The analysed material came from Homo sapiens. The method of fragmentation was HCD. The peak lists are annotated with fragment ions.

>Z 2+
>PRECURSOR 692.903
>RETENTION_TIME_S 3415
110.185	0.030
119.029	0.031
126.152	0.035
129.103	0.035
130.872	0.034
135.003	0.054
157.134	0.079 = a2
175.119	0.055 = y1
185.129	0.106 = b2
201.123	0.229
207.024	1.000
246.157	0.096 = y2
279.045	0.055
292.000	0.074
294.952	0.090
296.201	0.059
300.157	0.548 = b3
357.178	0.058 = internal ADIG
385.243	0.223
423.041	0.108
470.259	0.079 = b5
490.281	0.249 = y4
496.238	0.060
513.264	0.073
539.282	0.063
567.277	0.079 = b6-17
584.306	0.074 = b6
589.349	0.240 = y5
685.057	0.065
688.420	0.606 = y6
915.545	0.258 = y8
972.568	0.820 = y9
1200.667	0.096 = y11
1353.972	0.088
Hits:
* IADIGNIVVLMAR 0.99
Chemical formula: C61H109N17O17S
Intensity explained: 59%
Measured neutral mass: 1383.791 Da
Order not shown by the fragments: I1-A2, L10-M11